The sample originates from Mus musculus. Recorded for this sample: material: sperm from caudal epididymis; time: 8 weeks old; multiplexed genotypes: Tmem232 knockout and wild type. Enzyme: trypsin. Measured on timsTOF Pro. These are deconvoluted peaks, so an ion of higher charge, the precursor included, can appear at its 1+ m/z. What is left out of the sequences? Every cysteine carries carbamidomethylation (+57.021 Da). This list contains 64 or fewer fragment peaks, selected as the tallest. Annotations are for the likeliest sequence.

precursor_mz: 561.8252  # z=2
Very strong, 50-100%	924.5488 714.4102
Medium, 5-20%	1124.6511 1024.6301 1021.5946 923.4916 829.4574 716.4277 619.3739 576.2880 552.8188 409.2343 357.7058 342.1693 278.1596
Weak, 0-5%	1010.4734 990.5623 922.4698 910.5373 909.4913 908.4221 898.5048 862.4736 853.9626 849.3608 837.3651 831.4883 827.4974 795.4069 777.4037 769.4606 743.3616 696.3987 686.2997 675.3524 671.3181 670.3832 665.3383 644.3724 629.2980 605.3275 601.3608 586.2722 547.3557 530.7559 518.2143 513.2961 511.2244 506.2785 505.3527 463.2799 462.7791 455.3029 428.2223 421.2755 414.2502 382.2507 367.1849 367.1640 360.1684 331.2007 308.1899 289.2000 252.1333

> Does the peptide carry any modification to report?
No reportable modification.

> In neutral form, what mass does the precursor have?
With 1.00728 as the proton mass, (m/z − 1.00728) × 2 = 1121.636 Da.

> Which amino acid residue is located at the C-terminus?
Arginine (R)

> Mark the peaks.
357.7058 [y6^2] | 409.2343 [b4] | 414.2502 [y7^2] | 421.2755 [internal-PLPL] | 462.7791 [y8^2] | 552.8188 [p-18^2] | 601.3608 [b6-18] | 619.3739 [b6] | 696.3987 [y6-18] | 714.4102 [y6] | 827.4974 [y7] | 924.5488 [y8] | 1021.5946 [y9]

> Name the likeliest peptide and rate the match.
TPPLPLTDLR
Probability: 98%